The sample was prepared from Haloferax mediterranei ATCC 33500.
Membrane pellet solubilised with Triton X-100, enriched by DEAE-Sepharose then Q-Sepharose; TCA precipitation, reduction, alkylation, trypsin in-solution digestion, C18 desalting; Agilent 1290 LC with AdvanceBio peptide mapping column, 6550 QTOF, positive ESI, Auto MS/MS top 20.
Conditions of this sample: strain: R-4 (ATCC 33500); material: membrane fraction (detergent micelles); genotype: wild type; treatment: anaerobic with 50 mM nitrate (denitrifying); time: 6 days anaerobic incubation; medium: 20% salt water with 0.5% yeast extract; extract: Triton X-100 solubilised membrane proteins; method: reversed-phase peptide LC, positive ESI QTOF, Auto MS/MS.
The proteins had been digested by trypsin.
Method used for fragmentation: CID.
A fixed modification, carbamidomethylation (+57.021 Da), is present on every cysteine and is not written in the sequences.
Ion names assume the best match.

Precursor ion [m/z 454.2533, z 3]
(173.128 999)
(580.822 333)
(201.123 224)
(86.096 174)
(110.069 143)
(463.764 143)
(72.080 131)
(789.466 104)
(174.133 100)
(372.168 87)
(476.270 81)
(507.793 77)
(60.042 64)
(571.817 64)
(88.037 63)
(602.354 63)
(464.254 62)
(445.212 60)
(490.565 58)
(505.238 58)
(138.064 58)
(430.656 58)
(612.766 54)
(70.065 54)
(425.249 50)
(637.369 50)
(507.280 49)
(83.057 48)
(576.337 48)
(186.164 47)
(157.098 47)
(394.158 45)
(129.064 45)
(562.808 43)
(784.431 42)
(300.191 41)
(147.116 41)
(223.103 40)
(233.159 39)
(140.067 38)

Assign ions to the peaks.
- 476.270: y4
- 789.466: y7 +TLV
- 463.764: y8++ +H
- 507.280: y9++ +S
- 580.822: y10++ +F
- 637.369: y11++ +L
- 201.123: b2 +SL
- 571.817: y10-H2O++
- 173.128: a2
- 300.191: int(VVT)
- 372.168: int(FSH)
- 72.080: imm V
- 86.096: imm L/I
- 110.069: imm H
- 174.133: a2 iso1

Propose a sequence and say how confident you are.
SLFSHTLVVTEK
Confidence: confident